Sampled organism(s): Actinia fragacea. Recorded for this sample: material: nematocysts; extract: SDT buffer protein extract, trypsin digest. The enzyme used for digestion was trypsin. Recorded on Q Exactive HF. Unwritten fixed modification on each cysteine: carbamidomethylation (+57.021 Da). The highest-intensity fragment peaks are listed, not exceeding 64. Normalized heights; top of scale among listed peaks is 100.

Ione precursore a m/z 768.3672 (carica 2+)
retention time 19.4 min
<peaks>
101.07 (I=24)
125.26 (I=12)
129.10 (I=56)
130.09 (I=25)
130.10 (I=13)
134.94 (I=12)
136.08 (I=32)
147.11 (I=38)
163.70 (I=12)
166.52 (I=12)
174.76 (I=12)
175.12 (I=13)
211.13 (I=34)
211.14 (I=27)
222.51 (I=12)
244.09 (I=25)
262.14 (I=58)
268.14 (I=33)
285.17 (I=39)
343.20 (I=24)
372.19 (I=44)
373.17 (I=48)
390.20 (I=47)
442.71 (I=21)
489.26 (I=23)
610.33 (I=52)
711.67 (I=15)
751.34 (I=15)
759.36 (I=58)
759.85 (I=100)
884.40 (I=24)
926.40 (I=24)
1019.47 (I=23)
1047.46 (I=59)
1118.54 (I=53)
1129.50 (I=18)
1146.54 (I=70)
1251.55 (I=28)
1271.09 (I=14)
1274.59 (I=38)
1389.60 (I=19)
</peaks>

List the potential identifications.
QRPIDNCYVQDK (secure, 99%)

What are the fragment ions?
[(759.85, "p-NH3++"), (1146.54, "b9"), (1047.46, "b8"), (262.14, "y2"), (759.36, "p-H2O++"), (129.10, "y1-H2O"), (1118.54, "a9"), (610.33, "b5"), (373.17, "y3-NH3"), (390.20, "y3"), (372.19, "y3-H2O"), (285.17, "b2"), (1274.59, "b10"), (147.11, "y1"), (268.14, "b2-NH3"), (136.08, "immonium Y"), (1251.55, "y10"), (130.09, "y1-NH3"), (244.09, "int QD"), (926.40, "y7"), (884.40, "b7"), (101.07, "a1"), (489.26, "y4"), (1019.47, "a8"), (442.71, "b7++"), (1389.60, "b11"), (1129.50, "b9-NH3")]

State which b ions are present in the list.
b2, b5, b7, b8, b9, b10 and b11.